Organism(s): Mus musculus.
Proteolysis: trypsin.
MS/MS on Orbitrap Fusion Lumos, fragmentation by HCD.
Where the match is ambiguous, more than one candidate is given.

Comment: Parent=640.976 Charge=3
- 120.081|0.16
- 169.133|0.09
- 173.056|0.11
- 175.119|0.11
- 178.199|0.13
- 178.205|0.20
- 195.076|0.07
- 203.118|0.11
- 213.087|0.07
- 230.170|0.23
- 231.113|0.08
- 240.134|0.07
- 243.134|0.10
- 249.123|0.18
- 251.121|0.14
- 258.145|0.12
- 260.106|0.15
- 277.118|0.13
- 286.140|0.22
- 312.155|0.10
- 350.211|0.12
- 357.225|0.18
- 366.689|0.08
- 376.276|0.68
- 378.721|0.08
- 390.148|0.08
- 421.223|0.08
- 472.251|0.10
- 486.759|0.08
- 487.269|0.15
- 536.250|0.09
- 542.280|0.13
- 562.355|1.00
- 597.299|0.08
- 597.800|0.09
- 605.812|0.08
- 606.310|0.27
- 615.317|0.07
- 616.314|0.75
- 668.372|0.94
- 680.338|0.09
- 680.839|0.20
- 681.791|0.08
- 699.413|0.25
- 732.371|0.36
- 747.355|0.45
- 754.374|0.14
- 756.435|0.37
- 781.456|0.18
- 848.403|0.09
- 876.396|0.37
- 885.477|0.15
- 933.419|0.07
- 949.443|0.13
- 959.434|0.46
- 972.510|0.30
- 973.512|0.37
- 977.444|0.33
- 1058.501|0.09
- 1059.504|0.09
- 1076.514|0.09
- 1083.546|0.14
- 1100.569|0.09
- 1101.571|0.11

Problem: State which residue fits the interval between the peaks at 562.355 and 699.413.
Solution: The step is 137.058; histidine (H) has residue mass 137.059 and matches it.

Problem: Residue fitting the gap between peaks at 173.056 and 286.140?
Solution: A gap of 113.084 fits leucine or isoleucine (L/I), residue mass 113.084.

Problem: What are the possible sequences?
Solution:
1. DGLEFMQQSEGHWK[+229.1629] (almost certain, 99%)

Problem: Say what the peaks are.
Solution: 120.08 = Imm-F, 173.06 = b2, 230.17 = cleaved tag, 258.15 = a3, 286.14 = b3, 350.21 = y3++, 376.28 = y1, 378.72 = y4++, 486.76 = y6++, 542.28 = y7-NH3++, 562.36 = y2, 605.81 = y8-H2O++, 606.31 = y8-NH3++, 680.34 = y9++, 699.41 = y3, 756.44 = y4, 885.48 = y5, 972.51 = y6, 973.51 = y6 isotope, 1083.55 = y7-NH3, 1100.57 = y7, 1101.57 = y7 isotope

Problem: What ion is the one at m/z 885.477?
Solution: The m/z 885.477 peak is y5, meaning the last 5 residues (EGHWK), charge 1+.

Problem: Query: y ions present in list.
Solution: y1, y2, y3, y4, y5, y6, y7 and y9.